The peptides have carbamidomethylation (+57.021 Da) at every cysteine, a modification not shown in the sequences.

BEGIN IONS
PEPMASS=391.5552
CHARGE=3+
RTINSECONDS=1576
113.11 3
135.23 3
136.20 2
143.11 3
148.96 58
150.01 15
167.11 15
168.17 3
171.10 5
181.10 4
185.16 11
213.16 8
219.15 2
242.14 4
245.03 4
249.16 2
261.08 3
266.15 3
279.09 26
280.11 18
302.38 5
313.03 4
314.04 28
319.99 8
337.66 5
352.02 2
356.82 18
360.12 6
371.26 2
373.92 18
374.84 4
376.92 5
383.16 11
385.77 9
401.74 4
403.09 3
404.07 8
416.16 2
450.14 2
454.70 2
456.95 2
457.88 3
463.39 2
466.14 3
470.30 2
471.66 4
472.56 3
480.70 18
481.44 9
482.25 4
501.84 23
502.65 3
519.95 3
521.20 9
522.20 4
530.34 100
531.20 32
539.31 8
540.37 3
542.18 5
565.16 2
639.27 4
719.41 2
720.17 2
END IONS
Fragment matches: 266.15 = y2 +LK[Label:13C(6)], 401.74 = y6++, 530.34 = y9++ +GAE, 171.10 = b2 +IG, 242.14 = b3 +A, 371.26 = b4 +E, 470.30 = b5 +V, 143.11 = a2, 501.84 = y8++ or b9-H2O++
Suggested sequence: IGAEVYHHLK[Label:13C(6)] (0.99)
Molecular formula: C48[13C]6H83N15O14
Theoretical neutral mass: 1171.6445 Da
Error: -0.6 ppm
Explained intensity: 25%
Cleavages seen: 6 of 9
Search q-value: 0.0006
Source protein: Beta-enolase (Eno3, P21550)
Protein positions: 184-193

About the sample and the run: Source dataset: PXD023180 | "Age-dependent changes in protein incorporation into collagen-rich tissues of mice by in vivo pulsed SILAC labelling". Sampled organism(s): Mus musculus. The sample: treatment: pulsed SILAC heavy lysine diet. The enzyme used for digestion was trypsin. The fragments were produced by CID. MS2 resolution: low (0.5 m/z tolerance).